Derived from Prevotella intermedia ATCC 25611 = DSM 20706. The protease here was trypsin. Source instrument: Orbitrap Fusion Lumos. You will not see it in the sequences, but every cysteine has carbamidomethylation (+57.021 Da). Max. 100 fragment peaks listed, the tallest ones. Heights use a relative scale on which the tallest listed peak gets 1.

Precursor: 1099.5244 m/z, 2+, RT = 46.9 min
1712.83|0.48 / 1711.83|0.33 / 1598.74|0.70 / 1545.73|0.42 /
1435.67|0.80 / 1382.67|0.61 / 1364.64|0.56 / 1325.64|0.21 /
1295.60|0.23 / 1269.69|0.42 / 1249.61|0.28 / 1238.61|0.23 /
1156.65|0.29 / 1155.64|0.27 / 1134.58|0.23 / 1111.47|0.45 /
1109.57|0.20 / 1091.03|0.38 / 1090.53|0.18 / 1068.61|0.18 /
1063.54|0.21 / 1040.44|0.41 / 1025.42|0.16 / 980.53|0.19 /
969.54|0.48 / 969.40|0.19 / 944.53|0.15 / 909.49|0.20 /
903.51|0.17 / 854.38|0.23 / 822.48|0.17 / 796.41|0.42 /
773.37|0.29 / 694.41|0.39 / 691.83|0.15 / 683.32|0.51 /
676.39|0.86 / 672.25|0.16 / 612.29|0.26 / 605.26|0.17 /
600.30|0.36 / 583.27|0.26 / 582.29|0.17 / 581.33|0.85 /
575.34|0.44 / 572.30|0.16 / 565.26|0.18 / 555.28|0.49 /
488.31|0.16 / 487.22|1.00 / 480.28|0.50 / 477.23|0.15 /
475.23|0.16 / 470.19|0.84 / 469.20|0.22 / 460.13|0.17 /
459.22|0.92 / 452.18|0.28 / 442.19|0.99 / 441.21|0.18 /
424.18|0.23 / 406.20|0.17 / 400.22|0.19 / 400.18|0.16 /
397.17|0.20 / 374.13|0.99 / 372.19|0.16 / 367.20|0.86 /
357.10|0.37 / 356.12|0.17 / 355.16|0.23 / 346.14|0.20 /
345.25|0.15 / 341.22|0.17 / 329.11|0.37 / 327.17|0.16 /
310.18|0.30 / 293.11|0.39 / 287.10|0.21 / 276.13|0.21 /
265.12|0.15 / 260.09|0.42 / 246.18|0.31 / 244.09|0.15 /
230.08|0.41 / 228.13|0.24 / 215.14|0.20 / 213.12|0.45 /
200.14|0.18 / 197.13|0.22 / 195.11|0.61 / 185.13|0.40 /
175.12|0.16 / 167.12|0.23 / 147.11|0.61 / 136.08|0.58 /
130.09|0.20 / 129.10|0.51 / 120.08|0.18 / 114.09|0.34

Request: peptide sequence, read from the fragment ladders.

With a charge of 2+, the precursor at m/z 1099.5244 amounts to 2197.034 Da as a neutral molecule.

y series (read from the C-terminus; start 19.018, water plus a proton):
y1 147.11: +128.09 = K
y2 246.18: +99.07 = V
y3 345.25: +99.07 = V
y4 488.31: +143.06 = E(+14.02)
y5 575.34: +87.03 = S
y6 676.39: +101.05 = T
y8 903.51: +227.12 = a gap that fits A + R, or L/I + N, or Q + V (order open)
y9 1063.54: +160.03 = C(+57.02)
y10 1134.58: +71.04 = A
y11 1249.61: +115.03 = D
y12 1364.64: +115.03 = D
y13 1435.67: +71.03 = A
y14 1598.74: +163.07 = Y
y15 1711.83: +113.09 = L/I
End of the y ladder to MH+: 486.21 = residues left unassigned

For the b series, read from the N-terminus and start from a proton (1.007):
b(n) 260.09: +259.08 = a gap that fits C(+57.02) + V, or M + Q (order open)
b(n) 374.13: +114.04 = N
b(n) 487.22: +113.09 = L/I
b(n) 600.30: +113.08 = L/I

Together the steps give (259.08 Da)NLLYADDAC(227.12 Da)TSE(me)VVK, with each open stretch written as its mass. Mass does not tell L from I, so L stands for either.

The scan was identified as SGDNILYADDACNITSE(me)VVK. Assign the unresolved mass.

259.08 = SGD (calculated 259.080)
227.12 = NI (calculated 227.127)
Total: 2197.021 Da calculated, 2197.034 Da from the precursor.

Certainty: 90%
Fragment assignments: 129.10 -> y1-H2O; 130.09 -> y1-NH3; 136.08 -> imm. Y; 147.11 -> y1; 246.18 -> y2; 260.09 -> b3; 287.10 -> internal GDN; 341.22 -> internal NIL; 345.25 -> y3; 346.14 -> a4; 356.12 -> b4-H2O; 357.10 -> b4-NH3; 374.13 -> b4; 400.18 -> internal GDNI; 459.22 -> a5; 469.20 -> b5-H2O; 470.19 -> b5-NH3; 487.22 -> b5; 488.31 -> y4; 572.30 -> a6; 575.34 -> y5; 582.29 -> b6-H2O; 583.27 -> b6-NH3; 600.30 -> b6; 676.39 -> y6; 903.51 -> y8; 1063.54 -> y9; 1134.58 -> y10; 1249.61 -> y11; 1364.64 -> y12; 1435.67 -> y13; 1598.74 -> y14; 1711.83 -> y15; 1712.83 -> y15 iso1